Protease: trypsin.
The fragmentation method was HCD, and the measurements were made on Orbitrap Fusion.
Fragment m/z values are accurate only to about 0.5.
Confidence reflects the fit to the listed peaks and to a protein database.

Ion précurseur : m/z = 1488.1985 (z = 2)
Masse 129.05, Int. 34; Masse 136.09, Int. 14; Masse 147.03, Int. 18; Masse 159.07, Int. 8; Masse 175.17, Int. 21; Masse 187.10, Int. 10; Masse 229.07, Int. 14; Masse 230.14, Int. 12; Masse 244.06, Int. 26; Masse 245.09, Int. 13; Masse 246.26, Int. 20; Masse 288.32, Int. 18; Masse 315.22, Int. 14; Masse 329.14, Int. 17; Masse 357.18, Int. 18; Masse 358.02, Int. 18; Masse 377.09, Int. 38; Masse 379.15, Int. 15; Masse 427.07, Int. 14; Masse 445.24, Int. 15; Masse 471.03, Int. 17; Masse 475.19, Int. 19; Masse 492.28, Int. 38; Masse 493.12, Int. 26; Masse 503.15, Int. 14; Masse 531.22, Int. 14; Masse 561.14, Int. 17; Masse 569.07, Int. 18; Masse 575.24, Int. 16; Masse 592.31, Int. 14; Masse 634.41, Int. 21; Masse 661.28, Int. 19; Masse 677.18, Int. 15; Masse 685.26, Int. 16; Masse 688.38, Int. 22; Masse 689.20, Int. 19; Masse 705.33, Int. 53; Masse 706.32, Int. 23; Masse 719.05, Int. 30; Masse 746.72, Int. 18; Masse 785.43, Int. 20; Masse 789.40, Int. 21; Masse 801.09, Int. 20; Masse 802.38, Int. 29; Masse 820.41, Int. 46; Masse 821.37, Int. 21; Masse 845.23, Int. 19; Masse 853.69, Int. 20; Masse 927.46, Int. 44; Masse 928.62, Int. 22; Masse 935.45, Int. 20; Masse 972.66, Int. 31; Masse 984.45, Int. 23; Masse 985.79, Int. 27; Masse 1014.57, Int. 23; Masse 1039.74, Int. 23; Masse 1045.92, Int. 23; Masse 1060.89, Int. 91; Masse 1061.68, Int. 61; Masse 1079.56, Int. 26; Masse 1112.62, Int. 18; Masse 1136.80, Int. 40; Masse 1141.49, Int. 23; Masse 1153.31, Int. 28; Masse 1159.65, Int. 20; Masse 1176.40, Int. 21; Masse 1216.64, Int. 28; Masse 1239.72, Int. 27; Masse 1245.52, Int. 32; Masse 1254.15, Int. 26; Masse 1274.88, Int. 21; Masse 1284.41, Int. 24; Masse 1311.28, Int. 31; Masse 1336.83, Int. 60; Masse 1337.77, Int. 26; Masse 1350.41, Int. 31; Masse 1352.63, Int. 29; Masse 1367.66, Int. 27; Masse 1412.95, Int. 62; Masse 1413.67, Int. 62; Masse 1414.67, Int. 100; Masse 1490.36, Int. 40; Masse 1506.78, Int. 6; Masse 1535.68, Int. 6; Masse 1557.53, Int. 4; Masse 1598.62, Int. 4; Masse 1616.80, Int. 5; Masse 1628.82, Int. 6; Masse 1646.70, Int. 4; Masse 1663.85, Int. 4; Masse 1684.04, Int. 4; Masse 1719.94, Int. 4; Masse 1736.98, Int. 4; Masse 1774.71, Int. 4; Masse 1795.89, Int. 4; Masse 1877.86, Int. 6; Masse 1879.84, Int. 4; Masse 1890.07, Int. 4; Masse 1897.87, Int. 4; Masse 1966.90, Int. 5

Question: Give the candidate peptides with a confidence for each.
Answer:
- GADINYANVDGLTALHQACIDDNVDMVK (secure, 98%)

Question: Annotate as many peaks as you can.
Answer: 147.03 -> y1 | 246.26 -> y2 | 377.09 -> y3 | 492.28 -> y4 | 820.41 -> y7 | 935.45 -> y8 | 1350.41 -> y12 | 801.09 -> y14^2 | 129.05 -> b2 | 244.06 -> b3 | 357.18 -> b4 | 634.41 -> b6 | 229.07 -> y2-NH3 | 475.19 -> y4-NH3 | 1736.98 -> b17-NH3 | 329.14 -> a4 | 688.38 -> y6-NH3 or b7-NH3 | 705.33 -> y6 or b7 | 802.38 -> y7-H2O or b8-NH3 | 136.09 -> Y immonium | 821.37 -> y7+i

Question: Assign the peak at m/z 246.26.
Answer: The ion y2 gives the peak at m/z 246.26; it corresponds to the last 2 residues (VK), charge 1+.

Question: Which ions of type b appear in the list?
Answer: b2, b3, b4 and b6.